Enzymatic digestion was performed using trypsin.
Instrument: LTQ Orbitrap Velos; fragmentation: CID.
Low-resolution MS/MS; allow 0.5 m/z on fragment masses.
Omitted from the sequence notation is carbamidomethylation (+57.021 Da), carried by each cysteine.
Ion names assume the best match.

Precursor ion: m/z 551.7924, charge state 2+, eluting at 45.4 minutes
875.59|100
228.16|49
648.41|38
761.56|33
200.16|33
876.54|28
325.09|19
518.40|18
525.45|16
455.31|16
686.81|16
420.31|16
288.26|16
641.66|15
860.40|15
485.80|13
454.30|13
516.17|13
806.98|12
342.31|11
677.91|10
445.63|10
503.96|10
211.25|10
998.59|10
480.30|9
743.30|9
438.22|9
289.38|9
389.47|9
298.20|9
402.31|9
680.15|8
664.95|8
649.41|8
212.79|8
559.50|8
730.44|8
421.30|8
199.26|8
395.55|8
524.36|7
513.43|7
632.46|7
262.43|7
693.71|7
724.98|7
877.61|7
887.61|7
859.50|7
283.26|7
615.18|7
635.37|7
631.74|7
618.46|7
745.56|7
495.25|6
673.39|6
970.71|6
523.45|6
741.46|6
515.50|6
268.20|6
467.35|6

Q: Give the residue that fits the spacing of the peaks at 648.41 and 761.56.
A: The match is leucine or isoleucine (L/I): gap 113.15, residue mass 113.08.

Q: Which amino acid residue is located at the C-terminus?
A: It is lysine (K).

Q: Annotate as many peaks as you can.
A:
262.43: y2+
420.31: y4+
648.41: y6+
761.56: y7+
875.59: y8+
228.16: b2+
342.31: b3+
455.31: b4+
402.31: y4-H2O+
515.50: y5-H2O+
970.71: y9-H2O+
211.25: b2-NH3+
200.16: a2+
325.09: b3-NH3+ or y6++
438.22: b4-NH3+ or y8++
649.41: y6+ isotope
876.54: y8+ isotope

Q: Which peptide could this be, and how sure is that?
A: NLNLDIGTDK
Estimated confidence: very likely, 95%
Alternative assignments: none found

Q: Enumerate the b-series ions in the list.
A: b2, b3 and b4.

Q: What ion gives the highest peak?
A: Ion y8+ is the peak at m/z 875.59: the last 8 residues (NLDIGTDK), charge 1+.

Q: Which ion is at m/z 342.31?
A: m/z 342.31 is b3+: the first 3 residues (NLN), charge 1+.